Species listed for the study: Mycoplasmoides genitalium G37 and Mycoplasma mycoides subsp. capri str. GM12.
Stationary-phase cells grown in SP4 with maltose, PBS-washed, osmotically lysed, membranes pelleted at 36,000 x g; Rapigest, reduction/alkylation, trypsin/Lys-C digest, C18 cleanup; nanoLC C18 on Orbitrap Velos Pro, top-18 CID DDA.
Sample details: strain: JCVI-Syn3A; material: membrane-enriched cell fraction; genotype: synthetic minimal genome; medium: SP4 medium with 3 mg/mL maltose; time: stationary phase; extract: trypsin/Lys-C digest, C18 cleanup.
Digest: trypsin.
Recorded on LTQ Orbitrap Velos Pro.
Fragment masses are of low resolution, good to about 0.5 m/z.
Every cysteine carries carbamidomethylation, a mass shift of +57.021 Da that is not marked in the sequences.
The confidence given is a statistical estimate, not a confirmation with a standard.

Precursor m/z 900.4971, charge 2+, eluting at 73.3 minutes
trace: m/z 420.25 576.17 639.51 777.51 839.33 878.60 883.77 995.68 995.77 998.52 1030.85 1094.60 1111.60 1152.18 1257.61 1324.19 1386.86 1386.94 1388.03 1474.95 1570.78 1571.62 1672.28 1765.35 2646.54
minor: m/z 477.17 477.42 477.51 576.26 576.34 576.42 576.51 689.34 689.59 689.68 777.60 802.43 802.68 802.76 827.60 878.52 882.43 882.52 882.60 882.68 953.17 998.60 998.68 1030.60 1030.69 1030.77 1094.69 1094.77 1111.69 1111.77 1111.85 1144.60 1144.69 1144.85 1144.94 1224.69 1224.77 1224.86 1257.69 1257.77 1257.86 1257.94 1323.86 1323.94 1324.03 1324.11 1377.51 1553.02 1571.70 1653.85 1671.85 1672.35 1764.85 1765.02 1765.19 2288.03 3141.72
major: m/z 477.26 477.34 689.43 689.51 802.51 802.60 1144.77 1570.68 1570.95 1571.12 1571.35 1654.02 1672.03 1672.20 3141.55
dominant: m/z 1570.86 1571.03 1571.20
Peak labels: 420.25 -> y4, 477.26 -> y5 +G, 576.42 -> y6 +V, 689.51 -> y7 +L, 802.60 -> y8 +L, 1030.77 -> y10 +EV, 1144.77 -> y11 +N, 1257.86 -> y12 +I, 1386.94 -> y13 +E, 1571.03 -> y15 +PS, 1672.03 -> y16 +T, 998.60 -> b9, 1111.77 -> b10 +L, 1224.77 -> b11 +L, 1323.94 -> b12 +V, 1553.02 -> y15-H2O, 1654.02 -> y16-H2O, 827.60 -> y16-H2O(2+), 639.51 -> b6-NH3, 882.60 -> b8-NH3, 1094.77 -> b10-NH3, 1388.03 -> y13+i
Sequences that fit:
1) KTPSEINEVLLVGGSTR | 0.99
PTMs: none | Formula: C77H134N22O27 | Matched intensity: 30% | Bonds covered: 11 of 16 | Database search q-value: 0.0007 | Measured neutral mass: 1798.980 Da